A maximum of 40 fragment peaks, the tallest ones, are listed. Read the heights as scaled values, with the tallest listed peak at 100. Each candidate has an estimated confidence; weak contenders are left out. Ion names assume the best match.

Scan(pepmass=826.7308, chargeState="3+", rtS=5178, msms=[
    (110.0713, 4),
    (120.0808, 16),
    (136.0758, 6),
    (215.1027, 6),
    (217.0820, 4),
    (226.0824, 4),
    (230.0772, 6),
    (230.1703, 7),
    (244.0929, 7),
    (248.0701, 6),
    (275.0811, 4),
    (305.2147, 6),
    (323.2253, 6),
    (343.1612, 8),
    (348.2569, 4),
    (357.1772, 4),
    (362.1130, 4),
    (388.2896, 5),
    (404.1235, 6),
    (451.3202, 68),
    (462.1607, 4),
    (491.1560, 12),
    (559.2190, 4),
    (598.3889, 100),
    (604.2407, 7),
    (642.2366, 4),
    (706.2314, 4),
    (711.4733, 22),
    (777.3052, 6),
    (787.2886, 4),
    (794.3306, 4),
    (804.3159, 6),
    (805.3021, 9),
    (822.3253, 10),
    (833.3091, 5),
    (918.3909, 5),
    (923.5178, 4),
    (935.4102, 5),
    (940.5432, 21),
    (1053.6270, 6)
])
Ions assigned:
451.3202  y1 +K(tmtpro)
598.3889  y2 +F
711.4733  y3 +L
940.5432  y5 +ND
1053.6270  y6 +L
215.1027  b2 +VD
822.3253  b8
935.4102  b9 +I
923.5178  y5-NH3
642.2366  b7-NH3
804.3159  b8-H2O
805.3021  b8-NH3
918.3909  b9-NH3
794.3306  a8
217.0820  DT internal
226.0824  NE-H2O internal
230.0772  ND internal
244.0929  NE internal
248.0701  SC(cam) internal
275.0811  C(cam)N internal
343.1612  LND internal
357.1772  NEL internal
362.1130  SC(cam)N internal
404.1235  C(cam)NE internal
491.1560  SC(cam)NE internal
120.0808  immonium F
136.0758  immonium Y
305.2147  whole tag
Leading candidate: VDTDGNGYISC(cam)NELNDLFK(tmtpro), 0.90
Mods: carbamidomethylation on C11 and a TMTpro tag on K19 | Formula: C100[13C]7H165N25[15N]2O38S | Precursor error: +0.0 ppm | Explained intensity: 86% | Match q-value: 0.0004 | Protein: Lymphocyte cytosolic protein 1 (Lcp1, A0A8I6G984) | Residues: 113-131 | Organism: Rattus norvegicus | Measured neutral mass: 2477.171 Da | Residues whose order the peaks leave open: V1-D2, T3-Y8, S10-E13, N15-D16

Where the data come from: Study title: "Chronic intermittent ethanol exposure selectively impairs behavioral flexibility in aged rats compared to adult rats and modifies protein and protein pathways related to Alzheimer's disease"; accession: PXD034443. The origin of the sample is Rattus norvegicus. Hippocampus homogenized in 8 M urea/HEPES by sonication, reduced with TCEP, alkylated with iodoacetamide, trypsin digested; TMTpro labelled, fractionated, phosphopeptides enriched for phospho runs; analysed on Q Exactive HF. The sample: material: hippocampus; time: young adult (8 weeks old at start); tmt mix: ethanol gavage and water gavage rats; fraction: 15. The digesting enzyme was trypsin. Spectra were acquired on Q Exactive HF.